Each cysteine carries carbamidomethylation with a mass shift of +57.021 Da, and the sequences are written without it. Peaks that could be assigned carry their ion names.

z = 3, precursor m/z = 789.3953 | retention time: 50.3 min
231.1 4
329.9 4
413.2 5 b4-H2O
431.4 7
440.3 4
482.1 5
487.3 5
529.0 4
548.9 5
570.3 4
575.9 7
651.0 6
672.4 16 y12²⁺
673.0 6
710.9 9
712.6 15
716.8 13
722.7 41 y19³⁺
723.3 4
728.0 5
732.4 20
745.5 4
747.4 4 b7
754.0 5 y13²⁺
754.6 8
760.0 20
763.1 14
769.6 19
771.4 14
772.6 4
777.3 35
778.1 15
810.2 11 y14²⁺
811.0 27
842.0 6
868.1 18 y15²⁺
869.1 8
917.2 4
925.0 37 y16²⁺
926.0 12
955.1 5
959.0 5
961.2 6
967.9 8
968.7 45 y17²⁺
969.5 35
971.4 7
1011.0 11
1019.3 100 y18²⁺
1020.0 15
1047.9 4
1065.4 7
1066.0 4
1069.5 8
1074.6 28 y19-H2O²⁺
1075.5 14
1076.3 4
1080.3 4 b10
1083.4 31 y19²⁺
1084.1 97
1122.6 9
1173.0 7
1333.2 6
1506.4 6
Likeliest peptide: AEETSNDLYGSIDLVVDKLER (0.99)
Backbone bonds with an ion: 9 of 20; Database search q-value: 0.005; Source protein: Ribosome hibernation promoting factor (hpf, A0A2T5IMJ6); Protein positions: 70-90; Observed mass: 2365.164 Da

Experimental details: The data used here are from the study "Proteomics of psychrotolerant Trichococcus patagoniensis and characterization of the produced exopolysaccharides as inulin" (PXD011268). Derived from Trichococcus patagoniensis. Experimental condition: strain: DSM 18806T; material: cells; treatment: growth at 30 °C; extract: French press lysate, in-gel tryptic digest; fraction: gel slice d. Enzyme used for proteolysis: trypsin. Setup: LTQ Orbitrap, CID. Fragment masses are of low resolution, good to about 0.5 m/z.